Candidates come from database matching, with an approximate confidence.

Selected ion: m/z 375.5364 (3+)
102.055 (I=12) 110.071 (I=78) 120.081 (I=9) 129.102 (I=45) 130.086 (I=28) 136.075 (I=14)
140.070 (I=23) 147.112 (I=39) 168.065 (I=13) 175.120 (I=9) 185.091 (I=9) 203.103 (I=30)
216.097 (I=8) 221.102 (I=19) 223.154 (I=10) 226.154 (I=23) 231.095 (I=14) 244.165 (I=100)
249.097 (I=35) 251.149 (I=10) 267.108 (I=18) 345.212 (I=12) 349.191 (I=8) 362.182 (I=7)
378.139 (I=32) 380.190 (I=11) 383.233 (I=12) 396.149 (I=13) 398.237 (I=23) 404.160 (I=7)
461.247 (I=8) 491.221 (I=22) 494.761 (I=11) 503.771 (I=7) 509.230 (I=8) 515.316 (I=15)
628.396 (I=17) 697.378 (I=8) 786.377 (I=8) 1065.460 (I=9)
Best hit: TEEHLVATPK
Match confidence: very strong, 99%
Modifications: none
Formula: C49H81N13O17
Monoisotopic mass: 1123.5873 Da
Intensity explained: 75%
Bonds covered: 7 of 9
Precursor neutral mass: 1123.587 Da
Order taken from the database: T1-E2, V6-A7
Fragment annotation: y1 147.112; y2 244.165; y3 345.212; y5 515.316; y6 628.396; y7++ 383.233; b2 231.095; y1-H2O 129.102; y1-NH3 130.086; y2-H2O 226.154; y4-H2O 398.237; a2 203.103; int HL-CO 223.154; int EH-H2O 249.097; int HL 251.149; int EH 267.108; int EHL-H2O 362.182; int EEH-H2O 378.139; int EHL 380.190; int EEH 396.149; int EEHL 509.230; imm E 102.055; imm H 110.071

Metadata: The proteins had been digested by trypsin. Instrument used: Q Exactive. Fragmentation used: HCD.